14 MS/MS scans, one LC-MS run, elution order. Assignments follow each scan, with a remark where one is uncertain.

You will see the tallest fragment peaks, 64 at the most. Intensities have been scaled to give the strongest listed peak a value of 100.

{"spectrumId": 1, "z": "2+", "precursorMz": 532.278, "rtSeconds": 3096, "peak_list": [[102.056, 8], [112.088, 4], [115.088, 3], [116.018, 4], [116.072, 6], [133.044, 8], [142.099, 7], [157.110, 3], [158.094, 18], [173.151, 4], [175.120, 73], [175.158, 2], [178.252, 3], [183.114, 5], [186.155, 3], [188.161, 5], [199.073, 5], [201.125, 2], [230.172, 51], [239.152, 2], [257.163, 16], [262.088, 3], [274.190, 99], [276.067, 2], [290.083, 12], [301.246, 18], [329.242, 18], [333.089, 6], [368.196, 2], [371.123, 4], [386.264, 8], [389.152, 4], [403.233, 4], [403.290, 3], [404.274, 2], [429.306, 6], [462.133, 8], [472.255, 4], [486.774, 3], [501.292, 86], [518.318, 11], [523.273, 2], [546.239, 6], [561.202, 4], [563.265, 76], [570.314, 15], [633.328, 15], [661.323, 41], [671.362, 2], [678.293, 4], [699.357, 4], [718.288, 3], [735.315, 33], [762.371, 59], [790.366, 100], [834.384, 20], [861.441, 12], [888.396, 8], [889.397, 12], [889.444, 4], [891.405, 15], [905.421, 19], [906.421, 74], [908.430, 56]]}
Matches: {"[TMT6plex]-VGDC[Carbamidomethyl]EVR": 0.99}
Matched peaks: y1+ (175.120) | y2+ (274.190) | y3+ (403.233) | y4+ (563.265) | y5+ (678.293) | y6+ (735.315) | b1+ (329.242) | b2+ (386.264) | b3+ (501.292) | b4+ (661.323) | b5+ (790.366) | b6+ (889.444) | y1-H2O+ (157.110) | y1-NH3+ (158.094) | y2-NH3+ (257.163) | y4-NH3+ (546.239) | y6-NH3+ (718.288) | a1+ (301.246) | a4+ (633.328) | a5+ (762.371) | a6+ (861.441) | p-H2O++ (523.273) | int. C[Carbamidomethyl]E-CO (262.088) | int. DC[Carbamidomethyl] (276.067) | int. C[Carbamidomethyl]E (290.083) | int. GDC[Carbamidomethyl] (333.089) | int. C[Carbamidomethyl]EV (389.152) | int. GDC[Carbamidomethyl]E (462.133) | imm E (102.056) | imm R-NH3 (112.088) | imm C(cam) (133.044) | tag ion (230.172)

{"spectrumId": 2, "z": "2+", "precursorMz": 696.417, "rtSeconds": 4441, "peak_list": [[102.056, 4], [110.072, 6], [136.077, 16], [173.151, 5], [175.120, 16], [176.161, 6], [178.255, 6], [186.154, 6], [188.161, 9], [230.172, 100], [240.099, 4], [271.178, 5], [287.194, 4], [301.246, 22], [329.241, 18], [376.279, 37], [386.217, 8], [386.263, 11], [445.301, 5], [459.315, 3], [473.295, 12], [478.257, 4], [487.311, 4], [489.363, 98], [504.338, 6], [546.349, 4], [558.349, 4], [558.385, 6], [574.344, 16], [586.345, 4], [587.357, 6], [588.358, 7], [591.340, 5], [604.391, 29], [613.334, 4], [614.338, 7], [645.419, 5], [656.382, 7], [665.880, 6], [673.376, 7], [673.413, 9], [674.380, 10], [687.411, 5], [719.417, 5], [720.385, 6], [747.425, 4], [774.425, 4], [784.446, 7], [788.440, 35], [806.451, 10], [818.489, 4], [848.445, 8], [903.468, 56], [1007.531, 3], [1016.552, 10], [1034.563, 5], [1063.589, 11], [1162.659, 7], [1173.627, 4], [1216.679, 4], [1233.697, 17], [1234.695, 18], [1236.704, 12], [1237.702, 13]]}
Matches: {"[TMT6plex]-GLGESTLEK[TMT6plex]": 0.75, "[TMT6plex]-GLGESTELK[TMT6plex]": 0.15}
Matched peaks for the leading candidate: y1+ (376.279) | b1+ (287.194) | b4+ (586.345) | b5+ (673.376) | b6+ (774.425) | b8+ (1016.552) | y2-H2O+ (487.311) | a4+ (558.349) | p-H2O++ (687.411) | imm E (102.056) | tag ion (230.172)
Looks chimeric with: [TMT6plex]-VGSTVDNLK[TMT6plex] [z=2] - b2+ (386.263) | b3+ (473.295) | y2+ (489.363) | b4+ (574.344) | b5+ (673.413) | b6+ (788.440)

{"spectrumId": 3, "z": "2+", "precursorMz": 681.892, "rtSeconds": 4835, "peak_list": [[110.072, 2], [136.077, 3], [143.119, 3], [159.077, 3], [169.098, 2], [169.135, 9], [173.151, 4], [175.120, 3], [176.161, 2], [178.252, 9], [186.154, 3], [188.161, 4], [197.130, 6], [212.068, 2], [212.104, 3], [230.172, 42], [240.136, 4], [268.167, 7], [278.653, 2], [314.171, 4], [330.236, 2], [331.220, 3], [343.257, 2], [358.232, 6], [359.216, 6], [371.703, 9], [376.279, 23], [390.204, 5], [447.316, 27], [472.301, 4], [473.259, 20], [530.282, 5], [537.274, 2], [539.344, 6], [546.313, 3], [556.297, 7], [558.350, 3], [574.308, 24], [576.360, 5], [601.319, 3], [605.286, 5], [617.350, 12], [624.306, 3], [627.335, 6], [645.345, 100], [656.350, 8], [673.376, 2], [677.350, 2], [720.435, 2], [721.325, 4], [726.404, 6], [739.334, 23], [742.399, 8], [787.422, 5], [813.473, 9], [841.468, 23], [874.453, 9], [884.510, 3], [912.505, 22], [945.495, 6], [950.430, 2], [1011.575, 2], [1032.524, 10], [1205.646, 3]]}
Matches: {"[TMT6plex]-EIWEAEK[TMT6plex]": 0.85, "[TMT6plex]-EIWEEAK[TMT6plex]": 0.05}
Matched peaks for the leading candidate: y1+ (376.279) | y3+ (576.360) | b1+ (359.216) | b2+ (472.301) | b4+ (787.422) | y3-H2O+ (558.350) | y5-NH3+ (874.453) | a1+ (331.220) | p-NH3++ (673.376) | tag ion (230.172)

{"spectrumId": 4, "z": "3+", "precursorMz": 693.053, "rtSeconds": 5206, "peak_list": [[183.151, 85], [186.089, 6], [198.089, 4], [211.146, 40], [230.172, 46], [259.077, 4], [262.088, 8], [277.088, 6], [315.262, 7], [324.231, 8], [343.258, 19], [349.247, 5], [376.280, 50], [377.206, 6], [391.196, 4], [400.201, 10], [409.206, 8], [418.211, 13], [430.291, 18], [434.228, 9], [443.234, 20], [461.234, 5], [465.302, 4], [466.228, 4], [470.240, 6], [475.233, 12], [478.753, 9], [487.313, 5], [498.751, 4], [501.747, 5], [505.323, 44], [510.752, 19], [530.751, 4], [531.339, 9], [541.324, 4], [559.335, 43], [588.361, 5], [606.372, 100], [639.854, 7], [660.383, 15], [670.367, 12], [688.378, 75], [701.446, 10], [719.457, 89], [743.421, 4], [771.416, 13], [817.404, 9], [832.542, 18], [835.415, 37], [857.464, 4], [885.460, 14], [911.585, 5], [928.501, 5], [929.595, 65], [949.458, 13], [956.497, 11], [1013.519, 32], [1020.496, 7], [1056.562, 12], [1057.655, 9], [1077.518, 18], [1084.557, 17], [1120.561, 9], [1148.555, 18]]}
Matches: {"[TMT6plex]-LSEEM[Oxidation]NAGAPILTEK[TMT6plex]": 0.99}
Matched peaks: y1+ (376.280) | y2+ (505.323) | y3+ (606.372) | y4+ (719.457) | y5+ (832.542) | y6+ (929.595) | y6++ (465.302) | y8+ (1057.655) | b1+ (343.258) | b2+ (430.291) | b3+ (559.335) | b4+ (688.378) | b5+ (835.415) | b6+ (949.458) | b7+ (1020.496) | b8+ (1077.518) | b9+ (1148.555) | y2-H2O+ (487.313) | y3-H2O+ (588.361) | y4-H2O+ (701.446) | y6-H2O+ (911.585) | b3-H2O+ (541.324) | b4-H2O+ (670.367) | b5-CH4SO+ (771.416) | b5-H2O+ (817.404) | b6-CH4SO+ (885.460) | b7-CH4SO+ (956.497) | b8-CH4SO+ (1013.519) | b9-CH4SO+ (1084.557) | a1+ (315.262) | a3+ (531.339) | a4+ (660.383) | a9+ (1120.561) | int. PI-CO (183.151) | int. NA (186.089) | int. PI (211.146) | int. EM[Oxidation]-H2O (259.077) | int. M[Oxidation]N (262.088) | int. EM[Oxidation] (277.088) | int. PIL (324.231) | tag ion (230.172)

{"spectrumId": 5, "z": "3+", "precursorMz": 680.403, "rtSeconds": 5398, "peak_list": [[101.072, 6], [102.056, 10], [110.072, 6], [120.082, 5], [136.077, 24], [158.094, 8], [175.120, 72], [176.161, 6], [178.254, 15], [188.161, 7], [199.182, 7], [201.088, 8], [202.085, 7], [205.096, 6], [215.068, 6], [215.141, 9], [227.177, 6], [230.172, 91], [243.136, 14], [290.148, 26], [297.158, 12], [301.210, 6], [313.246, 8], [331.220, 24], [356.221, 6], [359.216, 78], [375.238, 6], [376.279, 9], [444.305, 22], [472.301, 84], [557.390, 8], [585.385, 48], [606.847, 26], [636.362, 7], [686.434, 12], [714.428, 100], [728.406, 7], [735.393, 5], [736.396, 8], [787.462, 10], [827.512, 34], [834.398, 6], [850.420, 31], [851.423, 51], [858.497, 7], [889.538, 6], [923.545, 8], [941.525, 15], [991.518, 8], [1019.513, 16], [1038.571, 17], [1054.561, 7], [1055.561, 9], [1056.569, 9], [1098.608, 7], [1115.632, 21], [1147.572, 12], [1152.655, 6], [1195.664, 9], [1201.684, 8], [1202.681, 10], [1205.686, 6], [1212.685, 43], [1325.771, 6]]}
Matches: {"[TMT6plex]-EIIELPPEK[TMT6plex]IEDR": 0.99}
Matched peaks: y1+ (175.120) | y2+ (290.148) | y5+ (889.538) | y7+ (1115.632) | y8+ (1212.685) | y8++ (606.847) | y9+ (1325.771) | b1+ (359.216) | b2+ (472.301) | b3+ (585.385) | b4+ (714.428) | b5+ (827.512) | y1-NH3+ (158.094) | y7-NH3+ (1098.608) | y8-NH3+ (1195.664) | a1+ (331.220) | a2+ (444.305) | a3+ (557.390) | a4+ (686.434) | int. II-CO (199.182) | int. IE-CO (215.141) | int. II (227.177) | int. IE (243.136) | int. IIE (356.221) | int. PPEK[TMT6plex]IE (923.545) | int. PEK[TMT6plex]IED (941.525) | imm E (102.056) | tag ion (230.172)

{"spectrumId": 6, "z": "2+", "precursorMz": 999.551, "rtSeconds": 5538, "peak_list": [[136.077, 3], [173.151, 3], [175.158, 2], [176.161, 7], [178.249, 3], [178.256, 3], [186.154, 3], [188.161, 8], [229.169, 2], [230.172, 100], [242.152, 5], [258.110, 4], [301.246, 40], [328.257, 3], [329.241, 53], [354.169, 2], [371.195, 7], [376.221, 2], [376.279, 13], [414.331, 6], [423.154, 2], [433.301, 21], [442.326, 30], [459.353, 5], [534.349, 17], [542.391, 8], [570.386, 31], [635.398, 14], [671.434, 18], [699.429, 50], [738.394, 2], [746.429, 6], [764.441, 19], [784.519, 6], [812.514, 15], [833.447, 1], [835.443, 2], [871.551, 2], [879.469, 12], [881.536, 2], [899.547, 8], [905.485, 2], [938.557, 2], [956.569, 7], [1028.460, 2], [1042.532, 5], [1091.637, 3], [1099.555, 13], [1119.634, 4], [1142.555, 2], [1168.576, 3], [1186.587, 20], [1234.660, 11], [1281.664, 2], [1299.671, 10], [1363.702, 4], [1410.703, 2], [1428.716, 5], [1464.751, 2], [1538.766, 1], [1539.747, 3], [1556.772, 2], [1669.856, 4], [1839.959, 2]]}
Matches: {"[TMT6plex]-VLQEISGYDETTGK[TMT6plex]": 0.99}
Matched peaks: y1+ (376.279) | y2+ (433.301) | y3+ (534.349) | y4+ (635.398) | y5+ (764.441) | y6+ (879.469) | y7+ (1042.532) | y8+ (1099.555) | y9+ (1186.587) | y10+ (1299.671) | y11+ (1428.716) | y12+ (1556.772) | y13+ (1669.856) | b1+ (329.241) | b2+ (442.326) | b3+ (570.386) | b4+ (699.429) | b5+ (812.514) | b6+ (899.547) | b7+ (956.569) | b8+ (1119.634) | b9+ (1234.660) | b10+ (1363.702) | b11+ (1464.751) | y5-H2O+ (746.429) | y9-H2O+ (1168.576) | y10-H2O+ (1281.664) | y11-H2O+ (1410.703) | y12-H2O+ (1538.766) | y12-NH3+ (1539.747) | b6-H2O+ (881.536) | b7-H2O+ (938.557) | a1+ (301.246) | a2+ (414.331) | a3+ (542.391) | a4+ (671.434) | a5+ (784.519) | a6+ (871.551) | a8+ (1091.637) | int. LQ (242.152) | int. QE (258.110) | int. LQE (371.195) | int. SGYD (423.154) | imm Y (136.077) | tag ion (230.172)

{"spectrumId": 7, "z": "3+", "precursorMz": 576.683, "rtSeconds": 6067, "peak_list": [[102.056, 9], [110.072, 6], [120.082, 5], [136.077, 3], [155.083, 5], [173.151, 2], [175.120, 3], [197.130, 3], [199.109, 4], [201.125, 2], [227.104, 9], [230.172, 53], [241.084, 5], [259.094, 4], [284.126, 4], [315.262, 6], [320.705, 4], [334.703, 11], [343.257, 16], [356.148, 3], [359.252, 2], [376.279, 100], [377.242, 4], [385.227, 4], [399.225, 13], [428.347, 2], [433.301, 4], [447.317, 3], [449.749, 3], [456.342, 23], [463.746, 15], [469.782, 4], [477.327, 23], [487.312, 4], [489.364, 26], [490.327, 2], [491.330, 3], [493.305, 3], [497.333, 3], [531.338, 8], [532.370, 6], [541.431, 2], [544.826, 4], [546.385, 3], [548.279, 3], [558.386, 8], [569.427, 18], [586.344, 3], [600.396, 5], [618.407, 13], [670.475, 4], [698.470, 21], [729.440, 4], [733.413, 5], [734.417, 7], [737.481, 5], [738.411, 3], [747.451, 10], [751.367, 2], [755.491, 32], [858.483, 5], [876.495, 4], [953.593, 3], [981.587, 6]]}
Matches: {"[TMT6plex]-ILLEGPEEELK[TMT6plex]": 0.99}
Matched peaks: y1+ (376.279) | y2+ (489.364) | y3+ (618.407) | y4+ (747.451) | y5+ (876.495) | b1+ (343.257) | b2+ (456.342) | b3+ (569.427) | b4+ (698.470) | b5+ (755.491) | b7+ (981.587) | y1-NH3+ (359.252) | y3-H2O+ (600.396) | y4-H2O+ (729.440) | y5-H2O+ (858.483) | b5-H2O+ (737.481) | a1+ (315.262) | a2+ (428.347) | a3+ (541.431) | a4+ (670.475) | a7+ (953.593) | int. GP (155.083) | int. PE-CO (199.109) | int. PE (227.104) | int. EE-H2O (241.084) | int. EE (259.094) | int. EGP (284.126) | int. PEE (356.148) | imm E (102.056) | tag ion (230.172)

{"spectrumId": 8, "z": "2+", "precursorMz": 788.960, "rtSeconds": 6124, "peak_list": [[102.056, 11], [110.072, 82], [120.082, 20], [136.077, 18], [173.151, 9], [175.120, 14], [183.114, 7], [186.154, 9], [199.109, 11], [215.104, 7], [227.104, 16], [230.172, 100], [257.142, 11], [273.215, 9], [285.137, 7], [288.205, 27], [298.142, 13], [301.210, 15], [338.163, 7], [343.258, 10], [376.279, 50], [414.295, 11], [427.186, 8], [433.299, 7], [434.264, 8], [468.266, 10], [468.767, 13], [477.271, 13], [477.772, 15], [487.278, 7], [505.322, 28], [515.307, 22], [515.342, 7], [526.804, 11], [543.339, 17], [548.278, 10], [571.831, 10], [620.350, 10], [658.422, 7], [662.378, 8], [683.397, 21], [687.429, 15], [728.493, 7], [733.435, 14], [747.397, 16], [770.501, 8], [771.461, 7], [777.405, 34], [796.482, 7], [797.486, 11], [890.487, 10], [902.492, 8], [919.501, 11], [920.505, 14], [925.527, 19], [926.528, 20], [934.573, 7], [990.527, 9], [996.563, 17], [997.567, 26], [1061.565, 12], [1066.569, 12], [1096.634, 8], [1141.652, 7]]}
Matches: {"[TMT6plex]-GFLDDIPVDK[TMT6plex]": 0.90}
Matched peaks: y1+ (376.279) | y4+ (687.429) | b2+ (434.264) | b4+ (662.378) | b5+ (777.405) | b6+ (890.487) | imm F (120.082) | tag ion (230.172)
Looks chimeric with: [TMT6plex]-ALEM[Oxidation]GLEAVHFADLDEK[TMT6plex] [z=3] - b2+ (414.295) | y2+ (505.322) | b3+ (543.339) | y3+ (620.350) | y4+ (733.435) | b5+ (747.397) | y6+ (919.501) | y7+ (1066.569)

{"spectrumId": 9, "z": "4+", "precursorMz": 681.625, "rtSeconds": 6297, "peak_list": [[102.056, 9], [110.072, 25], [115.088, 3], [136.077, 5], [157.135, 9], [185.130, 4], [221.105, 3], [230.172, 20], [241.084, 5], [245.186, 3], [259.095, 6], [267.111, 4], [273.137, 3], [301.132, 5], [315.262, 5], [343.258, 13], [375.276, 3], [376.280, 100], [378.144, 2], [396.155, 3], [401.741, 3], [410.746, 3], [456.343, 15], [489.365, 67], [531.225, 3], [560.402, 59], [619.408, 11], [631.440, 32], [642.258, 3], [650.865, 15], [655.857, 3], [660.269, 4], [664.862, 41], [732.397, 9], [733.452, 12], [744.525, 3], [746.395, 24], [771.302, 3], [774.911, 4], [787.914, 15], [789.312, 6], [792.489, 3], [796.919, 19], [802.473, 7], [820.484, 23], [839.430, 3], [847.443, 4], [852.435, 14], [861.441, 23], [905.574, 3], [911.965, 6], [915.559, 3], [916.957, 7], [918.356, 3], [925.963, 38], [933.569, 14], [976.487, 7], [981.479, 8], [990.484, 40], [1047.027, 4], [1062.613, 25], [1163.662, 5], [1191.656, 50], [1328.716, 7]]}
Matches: {"[TMT6plex]-LIYNSIEEHYTEEELAAIK[TMT6plex]": 0.99}
Matched peaks: y1+ (376.280) | y2+ (489.365) | y2++ (245.186) | y3+ (560.402) | y4+ (631.440) | y5+ (744.525) | b1+ (343.258) | b2+ (456.343) | b3+ (619.408) | b4+ (733.452) | b5+ (820.484) | b6+ (933.569) | b7+ (1062.613) | b8+ (1191.656) | b9+ (1328.716) | b9++ (664.862) | b10++ (746.395) | b11++ (796.919) | b12++ (861.441) | b13++ (925.963) | b14++ (990.484) | b15++ (1047.027) | b5-H2O+ (802.473) | b6-H2O+ (915.559) | b9-H2O++ (655.857) | b11-H2O++ (787.914) | b12-H2O++ (852.435) | b13-H2O++ (916.957) | b14-H2O++ (981.479) | a1+ (315.262) | a5+ (792.489) | a6+ (905.574) | a8+ (1163.662) | int. LA-CO (157.135) | int. LA (185.130) | int. EE-H2O (241.084) | int. EE (259.095) | int. EH (267.111) | int. HY-CO (273.137) | int. HY (301.132) | int. EEH-H2O (378.144) | int. EEH (396.155) | int. EHYT (531.225) | imm E (102.056) | imm H (110.072) | imm Y (136.077) | tag ion (230.172)

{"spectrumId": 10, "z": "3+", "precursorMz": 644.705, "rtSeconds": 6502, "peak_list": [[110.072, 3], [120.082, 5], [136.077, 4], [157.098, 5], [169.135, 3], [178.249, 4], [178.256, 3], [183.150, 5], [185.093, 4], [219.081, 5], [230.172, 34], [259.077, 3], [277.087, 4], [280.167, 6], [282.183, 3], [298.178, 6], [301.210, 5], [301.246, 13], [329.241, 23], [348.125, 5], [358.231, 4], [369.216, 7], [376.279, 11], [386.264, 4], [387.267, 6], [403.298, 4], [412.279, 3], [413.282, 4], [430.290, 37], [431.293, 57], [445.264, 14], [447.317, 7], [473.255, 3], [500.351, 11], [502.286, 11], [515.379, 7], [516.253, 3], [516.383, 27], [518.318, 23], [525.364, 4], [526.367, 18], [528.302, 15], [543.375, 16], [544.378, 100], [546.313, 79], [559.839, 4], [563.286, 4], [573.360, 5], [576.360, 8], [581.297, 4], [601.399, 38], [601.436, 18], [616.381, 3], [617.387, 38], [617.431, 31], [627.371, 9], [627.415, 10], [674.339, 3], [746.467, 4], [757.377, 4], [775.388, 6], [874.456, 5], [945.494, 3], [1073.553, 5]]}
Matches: {"[TMT6plex]-EWETVAAGLGIEAK[TMT6plex]": 0.90}
Matched peaks: y1+ (376.279) | y2+ (447.317) | y3+ (576.360) | y5+ (746.467) | b3+ (674.339) | b4+ (775.388) | b5+ (874.456) | b6+ (945.494) | b8+ (1073.553) | y2-NH3+ (430.290) | y3-NH3++ (280.167) | b4-H2O+ (757.377) | tag ion (230.172)

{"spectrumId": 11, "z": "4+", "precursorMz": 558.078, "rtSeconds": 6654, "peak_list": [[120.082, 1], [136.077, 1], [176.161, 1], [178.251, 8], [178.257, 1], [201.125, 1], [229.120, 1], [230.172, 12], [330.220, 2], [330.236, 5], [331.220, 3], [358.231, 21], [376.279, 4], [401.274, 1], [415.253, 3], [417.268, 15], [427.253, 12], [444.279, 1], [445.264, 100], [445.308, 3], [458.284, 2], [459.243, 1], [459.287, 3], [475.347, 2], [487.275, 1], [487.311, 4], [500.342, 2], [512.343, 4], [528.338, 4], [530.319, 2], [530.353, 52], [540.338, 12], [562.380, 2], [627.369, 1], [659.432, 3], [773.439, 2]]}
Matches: {"[TMT6plex]-TNLSQLEDIDLVPSVK[TMT6plex]": 0.90}
Matched peaks: y1+ (376.279) | y2+ (475.347) | y3+ (562.380) | y4+ (659.432) | y4++ (330.220) | b1+ (331.220) | b2+ (445.264) | b5+ (773.439) | b2-H2O+ (427.253) | b3-H2O+ (540.338) | b4-H2O+ (627.369) | a2+ (417.268) | a3+ (530.353) | int. LS (201.125) | int. DI (229.120) | tag ion (230.172)

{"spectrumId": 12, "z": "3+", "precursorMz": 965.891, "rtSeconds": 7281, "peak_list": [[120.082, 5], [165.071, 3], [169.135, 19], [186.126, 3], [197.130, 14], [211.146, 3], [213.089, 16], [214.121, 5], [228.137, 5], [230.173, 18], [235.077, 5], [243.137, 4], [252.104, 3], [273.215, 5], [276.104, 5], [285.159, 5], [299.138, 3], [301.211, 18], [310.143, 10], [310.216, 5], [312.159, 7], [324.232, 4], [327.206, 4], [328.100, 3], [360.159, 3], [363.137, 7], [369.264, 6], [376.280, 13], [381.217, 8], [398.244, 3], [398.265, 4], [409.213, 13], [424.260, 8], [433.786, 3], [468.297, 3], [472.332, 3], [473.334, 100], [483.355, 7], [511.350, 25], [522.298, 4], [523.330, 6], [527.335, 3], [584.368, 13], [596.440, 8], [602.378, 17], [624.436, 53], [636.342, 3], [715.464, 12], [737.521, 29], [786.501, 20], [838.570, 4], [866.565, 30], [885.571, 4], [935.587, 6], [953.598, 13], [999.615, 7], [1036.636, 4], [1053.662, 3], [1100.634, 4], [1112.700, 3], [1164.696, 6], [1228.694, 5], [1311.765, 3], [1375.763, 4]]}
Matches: {"[TMT6plex]-APIILESM[Oxidation]QFPDPVINVAIEPK[TMT6plex]": 0.99}
Matched peaks: y1+ (376.280) | y2+ (473.334) | y3+ (602.378) | y4+ (715.464) | y5+ (786.501) | y6+ (885.571) | y7+ (999.615) | y8+ (1112.700) | b1+ (301.211) | b2+ (398.265) | b3+ (511.350) | b4+ (624.436) | b5+ (737.521) | b6+ (866.565) | b7+ (953.598) | b8+ (1100.634) | b9+ (1228.694) | b10+ (1375.763) | y3-H2O+ (584.368) | b7-H2O+ (935.587) | b8-CH4SO+ (1036.636) | b9-CH4SO+ (1164.696) | b10-CH4SO+ (1311.765) | a1+ (273.215) | a3+ (483.355) | a4+ (596.440) | a6+ (838.570) | int. PV-CO (169.135) | int. NV-CO (186.126) | int. PV (197.130) | int. PI (211.146) | int. PD (213.089) | int. NV (214.121) | int. IN (228.137) | int. SM[Oxidation] (235.077) | int. LE (243.137) | int. M[Oxidation]Q (276.104) | int. NVA (285.159) | int. PDP (310.143) | int. PVI (310.216) | int. DPV (312.159) | int. PII (324.232) | int. VIN (327.206) | int. FPD (360.159) | int. SM[Oxidation]Q (363.137) | int. INVA (398.244) | int. PDPV (409.213) | int. PVIN (424.260) | int. PDPVI (522.298) | int. PVINV (523.330) | int. PDPVIN (636.342) | imm F (120.082) | tag ion (230.173)

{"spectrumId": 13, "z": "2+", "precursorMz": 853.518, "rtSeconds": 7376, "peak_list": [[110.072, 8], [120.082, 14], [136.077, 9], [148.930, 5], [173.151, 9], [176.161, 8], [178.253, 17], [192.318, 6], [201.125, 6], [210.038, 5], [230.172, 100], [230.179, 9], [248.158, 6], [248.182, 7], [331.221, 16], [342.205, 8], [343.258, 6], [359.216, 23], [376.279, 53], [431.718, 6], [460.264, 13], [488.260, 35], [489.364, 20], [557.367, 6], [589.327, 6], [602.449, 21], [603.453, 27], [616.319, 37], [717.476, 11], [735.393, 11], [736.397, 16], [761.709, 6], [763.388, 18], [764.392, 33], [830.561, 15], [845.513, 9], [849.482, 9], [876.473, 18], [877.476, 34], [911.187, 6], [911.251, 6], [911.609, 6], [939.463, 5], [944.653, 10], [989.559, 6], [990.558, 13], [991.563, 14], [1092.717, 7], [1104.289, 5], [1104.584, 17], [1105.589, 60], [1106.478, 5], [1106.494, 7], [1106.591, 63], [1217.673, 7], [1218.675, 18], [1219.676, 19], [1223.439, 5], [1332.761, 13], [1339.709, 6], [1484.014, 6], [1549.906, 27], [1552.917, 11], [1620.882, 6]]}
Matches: {"[TMT6plex]-EEQFLLDLLK[TMT6plex]": 0.99}
Matched peaks: y1+ (376.279) | y2+ (489.364) | y3+ (602.449) | y4+ (717.476) | y5+ (830.561) | b1+ (359.216) | b2+ (488.260) | b3+ (616.319) | b4+ (763.388) | b5+ (876.473) | b6+ (989.559) | b7+ (1104.584) | b8+ (1217.673) | a1+ (331.221) | a2+ (460.264) | a4+ (735.393) | int. LLD (342.205) | imm F (120.082) | tag ion (230.172)

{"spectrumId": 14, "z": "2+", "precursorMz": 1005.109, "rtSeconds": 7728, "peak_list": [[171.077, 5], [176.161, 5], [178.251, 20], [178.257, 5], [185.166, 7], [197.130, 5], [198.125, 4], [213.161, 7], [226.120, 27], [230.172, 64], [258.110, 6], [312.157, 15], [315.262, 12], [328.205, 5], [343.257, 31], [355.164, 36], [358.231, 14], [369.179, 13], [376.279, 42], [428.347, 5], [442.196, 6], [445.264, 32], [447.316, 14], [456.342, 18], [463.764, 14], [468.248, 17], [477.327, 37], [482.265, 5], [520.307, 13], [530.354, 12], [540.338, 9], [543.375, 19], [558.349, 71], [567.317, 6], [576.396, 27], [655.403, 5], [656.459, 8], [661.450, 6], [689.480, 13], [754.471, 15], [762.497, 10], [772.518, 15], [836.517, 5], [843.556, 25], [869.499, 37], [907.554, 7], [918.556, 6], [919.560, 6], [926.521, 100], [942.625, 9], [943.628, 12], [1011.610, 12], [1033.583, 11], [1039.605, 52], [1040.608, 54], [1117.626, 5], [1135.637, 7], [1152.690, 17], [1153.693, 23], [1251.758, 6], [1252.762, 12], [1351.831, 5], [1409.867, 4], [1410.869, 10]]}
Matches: {"[TMT6plex]-LISLFDDTITTLAK[TMT6plex]": 0.99}
Matched peaks: y1+ (376.279) | y2+ (447.316) | y4+ (661.450) | y5+ (762.497) | b1+ (343.257) | b2+ (456.342) | b3+ (543.375) | b4+ (656.459) | b6+ (918.556) | b7+ (1033.583) | a1+ (315.262) | a2+ (428.347) | tag ion (230.172) | b6+ isotope (919.560)

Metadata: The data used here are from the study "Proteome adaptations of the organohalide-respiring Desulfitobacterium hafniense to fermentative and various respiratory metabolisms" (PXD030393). The sample comes from Desulfitobacterium hafniense DCB-2. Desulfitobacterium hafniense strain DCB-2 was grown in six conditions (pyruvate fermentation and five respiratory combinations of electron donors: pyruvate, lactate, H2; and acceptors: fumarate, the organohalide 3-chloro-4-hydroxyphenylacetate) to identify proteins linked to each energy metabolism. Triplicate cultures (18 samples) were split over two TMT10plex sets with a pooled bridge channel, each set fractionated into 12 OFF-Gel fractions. Sample details: strain: DCB-2; material: cells; extract: OFF-Gel peptide fraction; fraction: 01. Peptides were produced with trypsin as the protease. Spectra were acquired by HCD fragmentation; the instrument was Orbitrap Fusion Lumos.